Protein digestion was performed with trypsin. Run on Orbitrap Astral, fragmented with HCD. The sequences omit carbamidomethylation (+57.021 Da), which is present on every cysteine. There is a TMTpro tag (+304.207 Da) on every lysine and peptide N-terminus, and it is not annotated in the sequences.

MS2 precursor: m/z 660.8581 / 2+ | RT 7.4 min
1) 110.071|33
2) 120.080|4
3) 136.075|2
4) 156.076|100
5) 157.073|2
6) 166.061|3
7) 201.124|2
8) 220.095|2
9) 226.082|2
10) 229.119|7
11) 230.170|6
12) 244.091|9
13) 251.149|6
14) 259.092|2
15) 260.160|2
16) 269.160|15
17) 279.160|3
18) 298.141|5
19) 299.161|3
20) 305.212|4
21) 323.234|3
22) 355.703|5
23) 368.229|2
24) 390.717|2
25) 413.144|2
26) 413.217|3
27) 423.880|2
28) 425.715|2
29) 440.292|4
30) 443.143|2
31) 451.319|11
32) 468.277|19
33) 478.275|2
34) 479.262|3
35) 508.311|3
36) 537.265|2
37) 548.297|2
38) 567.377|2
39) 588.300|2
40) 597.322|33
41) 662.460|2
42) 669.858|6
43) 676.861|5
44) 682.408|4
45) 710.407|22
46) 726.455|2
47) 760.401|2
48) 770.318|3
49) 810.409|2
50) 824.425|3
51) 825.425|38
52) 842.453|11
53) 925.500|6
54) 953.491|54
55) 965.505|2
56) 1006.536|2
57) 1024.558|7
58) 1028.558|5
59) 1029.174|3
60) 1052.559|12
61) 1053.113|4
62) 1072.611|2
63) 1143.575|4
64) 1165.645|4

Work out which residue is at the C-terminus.
The residue is histidine (H).

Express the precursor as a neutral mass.
1319.702 Da, from (m/z − 1.00728) × 2.

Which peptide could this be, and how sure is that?
YELDQVLH
Assignment confidence: 99%
Lower-ranked matches: n/a

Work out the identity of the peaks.
imm H 110.071, imm Y 136.075, y1+ 156.076, int(LD-CO) 201.124, int(LD) 229.119, int(DQ) 244.091, y2-H2O+ 251.149, y2+ 269.160, intact tag 305.212, y3+ 368.229, b1+ 468.277, y4-H2O+ 478.275, y4-NH3+ 479.262, b2+ 597.322, a3+ 682.408, b3+ 710.407, b4+ 825.425, a5+ 925.500, b5+ 953.491, a6+ 1024.558, b6+ 1052.559, b7+ 1165.645

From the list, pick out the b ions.
b1, b2, b3, b4, b5, b6 and b7.

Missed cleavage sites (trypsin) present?
Zero.